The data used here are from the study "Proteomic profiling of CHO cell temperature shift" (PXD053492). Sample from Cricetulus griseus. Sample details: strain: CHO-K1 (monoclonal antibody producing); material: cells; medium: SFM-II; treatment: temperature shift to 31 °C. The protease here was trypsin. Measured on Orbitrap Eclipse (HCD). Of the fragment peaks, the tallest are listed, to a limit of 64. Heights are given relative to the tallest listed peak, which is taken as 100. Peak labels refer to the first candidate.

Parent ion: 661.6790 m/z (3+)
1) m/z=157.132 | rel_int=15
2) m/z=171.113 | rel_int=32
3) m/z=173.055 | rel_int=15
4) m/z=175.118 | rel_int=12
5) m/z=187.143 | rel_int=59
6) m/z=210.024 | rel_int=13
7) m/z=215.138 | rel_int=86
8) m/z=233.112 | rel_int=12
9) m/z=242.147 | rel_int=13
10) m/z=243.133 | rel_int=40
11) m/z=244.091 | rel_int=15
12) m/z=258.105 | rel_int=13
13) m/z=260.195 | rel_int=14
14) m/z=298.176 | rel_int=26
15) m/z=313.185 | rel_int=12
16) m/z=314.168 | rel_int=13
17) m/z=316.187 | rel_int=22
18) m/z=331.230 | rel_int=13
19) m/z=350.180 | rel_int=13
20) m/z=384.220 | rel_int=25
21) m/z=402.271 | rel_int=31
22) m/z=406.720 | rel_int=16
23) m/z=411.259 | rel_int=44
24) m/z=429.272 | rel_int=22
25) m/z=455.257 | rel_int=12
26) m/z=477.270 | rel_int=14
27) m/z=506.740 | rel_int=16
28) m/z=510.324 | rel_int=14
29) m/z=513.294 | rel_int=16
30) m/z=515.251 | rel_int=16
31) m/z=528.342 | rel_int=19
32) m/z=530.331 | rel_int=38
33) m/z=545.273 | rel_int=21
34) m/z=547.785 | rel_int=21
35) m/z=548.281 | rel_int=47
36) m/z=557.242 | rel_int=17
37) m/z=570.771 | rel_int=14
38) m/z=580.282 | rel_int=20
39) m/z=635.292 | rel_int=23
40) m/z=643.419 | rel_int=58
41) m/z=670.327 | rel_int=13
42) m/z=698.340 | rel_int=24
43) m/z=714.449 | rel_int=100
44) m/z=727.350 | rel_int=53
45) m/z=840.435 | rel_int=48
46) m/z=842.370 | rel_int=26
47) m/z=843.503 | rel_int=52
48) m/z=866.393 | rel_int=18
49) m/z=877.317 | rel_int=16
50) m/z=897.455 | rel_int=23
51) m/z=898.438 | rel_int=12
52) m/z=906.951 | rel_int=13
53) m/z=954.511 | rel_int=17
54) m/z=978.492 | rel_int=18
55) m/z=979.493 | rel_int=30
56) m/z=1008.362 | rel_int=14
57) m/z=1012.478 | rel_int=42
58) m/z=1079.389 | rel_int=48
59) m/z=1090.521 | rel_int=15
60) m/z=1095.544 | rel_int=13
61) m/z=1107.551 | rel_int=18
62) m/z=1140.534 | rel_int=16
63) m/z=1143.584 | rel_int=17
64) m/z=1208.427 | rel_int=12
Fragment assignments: y2 at 260.195, y3 at 331.230, y4 at 402.271, y5 at 530.331, y6 at 643.419, y7 at 714.449, y8 at 843.503, y11 at 1143.584, y17++ at 906.951, b2 at 171.113, b6 at 580.282, b7 at 727.350, b8 at 840.435, b9 at 897.455, b10 at 1012.478, b10++ at 506.740, b11 at 1140.534, b11++ at 570.771, b12++ at 635.292, y5-NH3 at 513.294, y9-NH3 at 954.511, y9-H2O++ at 477.270, y17-NH3++ at 898.438, GD internal at 173.055, IQ internal at 242.147, DQ internal at 244.091, QE internal at 258.105, AIQ internal at 313.185, EAI internal at 314.168, AIQA internal at 384.220
Candidates:
  AVGSHQFLGDQEAIQAAIK, 0.99
Monoisotopic mass: 1982.0221 Da; Error: -3.5 ppm; Cleavages seen: 13 of 18; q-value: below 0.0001; Precursor neutral mass: 1982.015 Da